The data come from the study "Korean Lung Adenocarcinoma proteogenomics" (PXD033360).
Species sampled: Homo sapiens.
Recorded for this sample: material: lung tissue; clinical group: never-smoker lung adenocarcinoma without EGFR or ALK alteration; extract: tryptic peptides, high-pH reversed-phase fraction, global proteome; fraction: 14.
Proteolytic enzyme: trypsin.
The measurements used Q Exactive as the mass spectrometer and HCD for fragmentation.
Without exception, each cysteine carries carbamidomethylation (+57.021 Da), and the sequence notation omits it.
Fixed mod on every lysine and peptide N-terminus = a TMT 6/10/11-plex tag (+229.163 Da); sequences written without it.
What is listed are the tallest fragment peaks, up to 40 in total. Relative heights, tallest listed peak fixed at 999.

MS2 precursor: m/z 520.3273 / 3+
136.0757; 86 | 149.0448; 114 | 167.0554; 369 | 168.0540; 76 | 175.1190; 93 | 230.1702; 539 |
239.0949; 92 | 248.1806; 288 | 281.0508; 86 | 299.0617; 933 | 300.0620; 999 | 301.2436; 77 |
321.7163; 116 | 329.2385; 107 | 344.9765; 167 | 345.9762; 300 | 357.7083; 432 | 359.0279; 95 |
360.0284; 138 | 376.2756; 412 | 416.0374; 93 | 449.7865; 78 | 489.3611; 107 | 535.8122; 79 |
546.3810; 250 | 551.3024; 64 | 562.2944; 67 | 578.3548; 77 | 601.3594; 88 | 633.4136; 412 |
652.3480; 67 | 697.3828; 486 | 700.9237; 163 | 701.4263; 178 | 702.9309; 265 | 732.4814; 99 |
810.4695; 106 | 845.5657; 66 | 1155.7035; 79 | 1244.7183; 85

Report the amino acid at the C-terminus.
The residue is lysine (K).

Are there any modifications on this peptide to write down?
No reportable modification.

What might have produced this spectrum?
VNRDIVSGLK, 99%

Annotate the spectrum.
230.1702 → tag ion
301.2436 → a1
329.2385 → b1
357.7083 → b4 2+
376.2756 → y1
489.3611 → y2
535.8122 → b8 2+
546.3810 → y3
633.4136 → y4
697.3828 → b4-NH3
732.4814 → y5
810.4695 → b5-NH3
845.5657 → y6

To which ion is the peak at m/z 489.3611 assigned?
The signal at m/z 489.3611 is annotated y2: the last 2 residues (LK), charge 1+.

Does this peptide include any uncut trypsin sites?
1 missed: after R3.